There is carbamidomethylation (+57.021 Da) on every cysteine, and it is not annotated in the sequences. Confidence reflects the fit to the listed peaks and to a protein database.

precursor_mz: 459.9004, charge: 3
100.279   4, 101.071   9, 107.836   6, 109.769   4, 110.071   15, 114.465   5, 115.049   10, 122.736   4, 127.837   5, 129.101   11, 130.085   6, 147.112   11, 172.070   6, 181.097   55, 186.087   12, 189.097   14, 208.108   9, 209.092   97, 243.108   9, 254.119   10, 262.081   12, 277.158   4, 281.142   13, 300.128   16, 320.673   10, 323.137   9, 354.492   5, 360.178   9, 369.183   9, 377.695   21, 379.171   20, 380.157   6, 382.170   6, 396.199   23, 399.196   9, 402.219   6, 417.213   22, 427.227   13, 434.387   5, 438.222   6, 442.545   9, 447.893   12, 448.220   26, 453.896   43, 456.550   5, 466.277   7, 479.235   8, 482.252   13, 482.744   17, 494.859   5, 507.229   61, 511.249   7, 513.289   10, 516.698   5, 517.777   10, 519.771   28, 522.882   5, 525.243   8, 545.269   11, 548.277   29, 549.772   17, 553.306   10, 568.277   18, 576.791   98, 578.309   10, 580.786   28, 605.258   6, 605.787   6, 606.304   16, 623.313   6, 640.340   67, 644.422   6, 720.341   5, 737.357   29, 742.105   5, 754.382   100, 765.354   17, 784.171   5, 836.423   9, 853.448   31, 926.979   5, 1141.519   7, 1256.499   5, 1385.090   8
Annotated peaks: a1 at 101.071; int GG at 115.049; y1-H2O at 129.101; y1-NH3 at 130.085; y1 at 147.112; int GGG at 172.070; int GQ at 186.087; b2-H2O at 208.108; b2-NH3 at 209.092; int GGQ at 243.108; y4++ at 277.158; int GGGQ at 300.128; y5++ at 320.673; b4-NH3 at 323.137; y6-NH3++ at 369.183; y6++ at 377.695; b5-H2O at 379.171; b5-NH3 at 380.157; int GQVN at 399.196; y12+++ at 417.213; y7++ at 427.227; p-H2O+++ at 453.896; y3 at 466.277; y8-H2O++ at 482.252; y8-NH3++ at 482.744; b6-H2O at 507.229; y9-NH3++ at 511.249; y9++ at 519.771; b6 at 525.243; y10++ at 548.277; y4 at 553.306; y11-NH3++ at 568.277; y11++ at 576.791; b7-H2O at 606.304; y5-NH3 at 623.313; y5 at 640.340; b8-H2O at 720.341; y6-NH3 at 737.357; y6 at 754.382; y7-NH3 at 836.423; y7 at 853.448
Candidate sequences:
  QPGGGQVNSSRYK - 99%
Modified residues: none
Formula: C57H92N20O20
Calculated monoisotopic mass: 1376.6797 Da
Species: Homo sapiens
Neutral mass: 1376.679 Da

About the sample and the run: The sample originates from Homo sapiens. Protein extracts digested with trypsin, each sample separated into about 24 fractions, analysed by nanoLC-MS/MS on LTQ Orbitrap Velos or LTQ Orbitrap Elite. The sample was digested using trypsin. Fragmentation mode: HCD.